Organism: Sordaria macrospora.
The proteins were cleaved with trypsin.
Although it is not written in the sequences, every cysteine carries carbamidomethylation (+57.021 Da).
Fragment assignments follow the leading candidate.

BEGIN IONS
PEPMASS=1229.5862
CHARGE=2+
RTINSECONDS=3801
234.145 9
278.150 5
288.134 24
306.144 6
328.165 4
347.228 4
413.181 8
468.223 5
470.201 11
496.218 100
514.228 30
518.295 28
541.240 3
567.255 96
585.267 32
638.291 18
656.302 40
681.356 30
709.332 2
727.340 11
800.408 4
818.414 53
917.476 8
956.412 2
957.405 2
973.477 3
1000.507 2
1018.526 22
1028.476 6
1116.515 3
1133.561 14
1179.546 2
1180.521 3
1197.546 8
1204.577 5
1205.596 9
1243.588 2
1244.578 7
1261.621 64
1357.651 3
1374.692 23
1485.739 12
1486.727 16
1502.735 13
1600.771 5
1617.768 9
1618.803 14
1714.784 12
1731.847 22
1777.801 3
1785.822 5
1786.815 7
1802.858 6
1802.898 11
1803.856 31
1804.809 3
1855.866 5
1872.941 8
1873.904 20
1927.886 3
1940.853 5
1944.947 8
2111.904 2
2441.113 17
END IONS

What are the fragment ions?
[(234.15, "y_2 +SK"), (347.23, "y_3 +L"), (518.30, "y_5 +GN"), (681.36, "y_6 +Y"), (818.41, "y_7 +H"), (917.48, "y_8 +V"), (1018.53, "y_9 +T"), (1133.56, "y_10 +D"), (1204.58, "y_11 +A"), (1261.62, "y_12 +G"), (1374.69, "y_13 +L"), (1502.74, "y_14 +Q"), (1617.77, "y_15 +D"), (1731.85, "y_16 +N"), (1802.86, "y_17 +A"), (1873.90, "y_18 +A"), (1944.95, "y_19 +A"), (413.18, "b_4"), (514.23, "b_5 +T"), (585.27, "b_6 +A"), (656.30, "b_7 +A"), (727.34, "b_8 +A"), (956.41, "b_10 +ND"), (1197.55, "b_12 +QL"), (1777.80, "b_18"), (1940.85, "b_19 +Y"), (2111.90, "b_21 +GN"), (800.41, "y_7-H2O"), (1000.51, "y_9-H2O"), (1116.52, "y_10-NH3"), (1243.59, "y_12-H2O"), (1244.58, "y_12-NH3"), (1357.65, "y_13-NH3"), (1485.74, "y_14-NH3"), (1600.77, "y_15-NH3"), (1714.78, "y_16-NH3"), (1785.82, "y_17-NH3"), (1855.87, "y_18-H2O"), (1927.89, "y_19-NH3"), (496.22, "b_5-H2O"), (567.26, "b_6-H2O"), (638.29, "b_7-H2O"), (709.33, "b_8-H2O"), (1179.55, "b_12-H2O"), (1180.52, "b_12-NH3"), (328.17, "a_3"), (288.13, "internal-FGT-H2O"), (306.14, "internal-FGT"), (1786.82, "y_17-NH3 13C")]

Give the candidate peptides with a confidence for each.
[Gln->pyro-Glu]-QPFGTAAANDQLGADTVHYGNLSK - 99%

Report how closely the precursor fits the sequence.
The calculated m/z equals 1229.5853; accordingly, the error equals +0.7 ppm.

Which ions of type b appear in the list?
b4, b5, b6, b7, b8, b10, b12, b18, b19 and b21.

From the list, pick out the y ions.
y2, y3, y5, y6, y7, y8, y9, y10, y11, y12, y13, y14, y15, y16, y17, y18 and y19.